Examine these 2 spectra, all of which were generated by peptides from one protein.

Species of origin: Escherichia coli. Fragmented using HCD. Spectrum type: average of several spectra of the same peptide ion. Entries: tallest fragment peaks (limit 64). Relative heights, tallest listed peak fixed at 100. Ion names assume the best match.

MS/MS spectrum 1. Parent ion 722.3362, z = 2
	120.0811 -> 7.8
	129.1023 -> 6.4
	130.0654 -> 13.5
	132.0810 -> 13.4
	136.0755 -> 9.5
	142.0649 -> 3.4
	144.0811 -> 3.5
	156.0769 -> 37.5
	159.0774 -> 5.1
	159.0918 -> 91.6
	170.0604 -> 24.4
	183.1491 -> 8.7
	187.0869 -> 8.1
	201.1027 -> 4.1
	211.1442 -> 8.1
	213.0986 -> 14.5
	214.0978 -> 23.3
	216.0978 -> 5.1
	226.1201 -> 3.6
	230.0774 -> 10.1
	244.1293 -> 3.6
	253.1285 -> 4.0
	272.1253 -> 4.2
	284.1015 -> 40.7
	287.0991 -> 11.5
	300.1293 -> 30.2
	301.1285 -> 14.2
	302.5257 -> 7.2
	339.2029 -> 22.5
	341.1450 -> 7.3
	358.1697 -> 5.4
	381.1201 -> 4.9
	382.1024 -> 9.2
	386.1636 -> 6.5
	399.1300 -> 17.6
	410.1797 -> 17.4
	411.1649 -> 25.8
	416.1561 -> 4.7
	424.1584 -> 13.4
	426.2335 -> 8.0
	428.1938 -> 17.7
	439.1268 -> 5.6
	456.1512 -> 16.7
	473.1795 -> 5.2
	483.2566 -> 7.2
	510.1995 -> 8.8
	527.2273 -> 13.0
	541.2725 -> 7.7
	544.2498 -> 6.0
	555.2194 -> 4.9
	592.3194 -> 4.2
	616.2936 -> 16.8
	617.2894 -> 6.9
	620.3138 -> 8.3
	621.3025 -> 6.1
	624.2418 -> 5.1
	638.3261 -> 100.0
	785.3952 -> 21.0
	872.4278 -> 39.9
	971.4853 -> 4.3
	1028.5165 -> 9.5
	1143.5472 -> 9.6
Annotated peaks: 156.0769 y1; 213.0986 y2; 300.1293 y3; 428.1938 y4; 541.2725 y5; 638.3261 y6; 785.3952 y7; 872.4278 y8; 971.4853 y9; 1028.5165 y10; 1143.5472 y11; 301.1285 b2; 416.1561 b3; 473.1795 b4; 410.1797 y4-H2O; 411.1649 y4-NH3; 620.3138 y6-H2O; 621.3025 y6-NH3; 284.1015 b2-NH3; 399.1300 b3-NH3; 456.1512 b4-NH3; 555.2194 b5-NH3; 183.1491 PI-CO internal; 211.1442 PI internal; 216.0978 QS internal; 226.1201 GVS-H2O internal; 230.0774 ND internal; 244.1293 GVS internal; 272.1253 DGV internal; 287.0991 NDG internal; 339.2029 PIQ internal; 386.1636 NDGV internal; 426.2335 PIQS internal; 483.2566 PIQSG internal; 120.0811 immonium F; 159.0918 immonium W
Best candidate: WNDGVSFPIQSGH 99%

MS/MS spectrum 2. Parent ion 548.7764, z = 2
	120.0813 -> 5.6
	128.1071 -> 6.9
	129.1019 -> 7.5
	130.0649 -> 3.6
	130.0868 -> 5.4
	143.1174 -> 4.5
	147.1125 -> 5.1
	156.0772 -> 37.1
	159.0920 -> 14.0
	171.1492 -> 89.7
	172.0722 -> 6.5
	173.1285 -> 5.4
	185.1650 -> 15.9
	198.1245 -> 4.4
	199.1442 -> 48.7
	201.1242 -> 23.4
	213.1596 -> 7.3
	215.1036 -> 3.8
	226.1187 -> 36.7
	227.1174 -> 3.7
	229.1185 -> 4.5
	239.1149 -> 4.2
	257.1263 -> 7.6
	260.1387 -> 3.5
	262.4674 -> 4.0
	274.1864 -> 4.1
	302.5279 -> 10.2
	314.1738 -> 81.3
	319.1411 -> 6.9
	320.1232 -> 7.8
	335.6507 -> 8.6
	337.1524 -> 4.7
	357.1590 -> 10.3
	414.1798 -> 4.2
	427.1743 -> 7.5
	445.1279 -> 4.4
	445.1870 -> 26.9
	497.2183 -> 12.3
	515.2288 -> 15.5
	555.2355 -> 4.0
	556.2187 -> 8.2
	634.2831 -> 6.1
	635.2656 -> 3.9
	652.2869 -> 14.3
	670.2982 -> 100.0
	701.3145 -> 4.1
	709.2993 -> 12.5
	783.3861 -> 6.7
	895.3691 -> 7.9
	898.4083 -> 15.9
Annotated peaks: 156.0772 y1; 257.1263 y2; 445.1870 y4; 670.2982 y6; 335.6507 y6++; 898.4083 y8; 199.1442 b2; 314.1738 b3; 239.1149 y2-H2O; 427.1743 y4-H2O; 555.2355 y5-H2O; 556.2187 y5-NH3; 652.2869 y6-H2O; 171.1492 a2; 198.1245 PQ-CO internal; 201.1242 DI-CO internal; 215.1036 VD internal; 226.1187 PQ internal; 229.1185 DI internal; 357.1590 PQM internal; 414.1798 PQMG internal; 515.2288 PQMGT internal
Best candidate: VVDIPQMGTH 99%

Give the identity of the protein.
Hydrogenase-1 small chain (hyaA, P69739).

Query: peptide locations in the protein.
WNDGVSFPIQSGH (280-292), VVDIPQMGTH (312-321).

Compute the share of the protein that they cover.
The protein has 372 residues and they cover 23 of them (6%).